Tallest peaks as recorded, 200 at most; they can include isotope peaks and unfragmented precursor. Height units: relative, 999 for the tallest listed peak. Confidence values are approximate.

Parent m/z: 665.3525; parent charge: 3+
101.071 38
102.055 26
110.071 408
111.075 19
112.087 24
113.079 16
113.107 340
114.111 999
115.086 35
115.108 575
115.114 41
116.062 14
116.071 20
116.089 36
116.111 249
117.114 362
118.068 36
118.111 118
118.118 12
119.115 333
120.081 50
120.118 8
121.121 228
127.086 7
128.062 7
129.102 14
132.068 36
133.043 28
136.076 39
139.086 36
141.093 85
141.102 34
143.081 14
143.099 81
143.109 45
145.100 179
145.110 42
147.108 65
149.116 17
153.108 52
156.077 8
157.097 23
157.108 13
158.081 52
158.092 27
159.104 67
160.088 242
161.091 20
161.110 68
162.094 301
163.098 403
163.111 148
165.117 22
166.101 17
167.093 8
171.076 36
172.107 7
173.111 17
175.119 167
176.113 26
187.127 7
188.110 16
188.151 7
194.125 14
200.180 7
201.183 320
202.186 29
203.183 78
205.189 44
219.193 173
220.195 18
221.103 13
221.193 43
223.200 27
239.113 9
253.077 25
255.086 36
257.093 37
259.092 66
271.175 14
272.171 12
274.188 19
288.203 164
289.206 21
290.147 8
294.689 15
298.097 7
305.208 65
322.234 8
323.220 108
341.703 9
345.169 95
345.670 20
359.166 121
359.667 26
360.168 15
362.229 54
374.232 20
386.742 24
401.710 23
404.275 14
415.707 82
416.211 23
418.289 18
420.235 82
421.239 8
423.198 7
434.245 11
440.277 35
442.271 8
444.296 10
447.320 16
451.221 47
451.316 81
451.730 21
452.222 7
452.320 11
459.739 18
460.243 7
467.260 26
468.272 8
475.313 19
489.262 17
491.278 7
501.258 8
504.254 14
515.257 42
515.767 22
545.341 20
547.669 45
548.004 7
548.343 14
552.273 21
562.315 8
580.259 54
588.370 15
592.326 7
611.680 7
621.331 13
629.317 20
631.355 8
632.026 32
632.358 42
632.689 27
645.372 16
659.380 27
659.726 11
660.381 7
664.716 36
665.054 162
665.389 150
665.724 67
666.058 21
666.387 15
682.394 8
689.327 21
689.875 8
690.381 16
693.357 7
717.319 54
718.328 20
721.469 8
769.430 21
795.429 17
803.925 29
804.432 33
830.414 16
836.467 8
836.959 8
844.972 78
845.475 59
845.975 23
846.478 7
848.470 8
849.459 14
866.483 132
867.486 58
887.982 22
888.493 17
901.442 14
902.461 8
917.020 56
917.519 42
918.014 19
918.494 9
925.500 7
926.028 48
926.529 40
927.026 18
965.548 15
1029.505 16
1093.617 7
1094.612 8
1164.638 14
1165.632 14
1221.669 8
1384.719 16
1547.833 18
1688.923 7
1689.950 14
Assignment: [+304.2054]-DC[+57.0215]HLAQVPSHTVVAR
Est. probability: 0.99
Lower-ranked matches: nothing close
Modifications: an iTRAQ 8-plex tag on the N-terminus and carbamidomethylation on C2
Molecular formula: C78[13C]7H140N27[15N]O25S
Precursor mass error: -5.7 ppm
Explained intensity: 47%
Backbone bonds with an ion: 12 of 14
Source protein: Serotransferrin (TF, P02787)
Taxon: Homo sapiens
Precursor neutral mass: 1993.036 Da
Fragment matches: Imm-Q at 101.07 | Imm-H at 110.07 | Imm-H isotope at 111.08 | Imm-R-NH3 at 112.09 | reporter at 113.11 | reporter at 114.11 | reporter at 115.11 | reporter at 115.11 | reporter at 116.11 | reporter at 117.11 | reporter at 118.11 | reporter at 118.12 | reporter at 119.12 | reporter at 120.12 | reporter at 121.12 | Imm-C(cam) at 133.04 | y1-H2O at 157.11 | y1-NH3 at 158.09 | y1 at 175.12 | intact tag at 305.21 | y6++ at 341.70 | b3++ at 359.17 | b3++ isotope at 359.67 | b3++ 2nd isotope at 360.17 | b4++ at 415.71 | b4++ isotope at 416.21 | b1 at 420.24 | b1 isotope at 421.24 | internal PSHT at 423.20 | y4 at 444.30 | b5++ at 451.22 | b6++ at 515.26 | y5 at 545.34 | a2 at 552.27 | b2 at 580.26 | internal PSHTVV at 621.33 | y6 at 682.39 | a3 at 689.33 | b3 at 717.32 | b3 isotope at 718.33 | y7 at 769.43 | b4 at 830.41 | y8-H2O at 848.47 | y8-NH3 at 849.46 | y8 at 866.48 | y8 isotope at 867.49 | b5 at 901.44 | y9 at 965.55 | b6 at 1029.51 | y10 at 1093.62 | y10 isotope at 1094.61 | y11 at 1164.64 | y11 isotope at 1165.63

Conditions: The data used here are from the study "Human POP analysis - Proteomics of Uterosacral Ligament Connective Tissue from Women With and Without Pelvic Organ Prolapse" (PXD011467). The sample was sourced from Homo sapiens. The sample: material: uterosacral ligament connective tissue. The proteins underwent trypsin digestion. Instrument for these spectra: Q Exactive.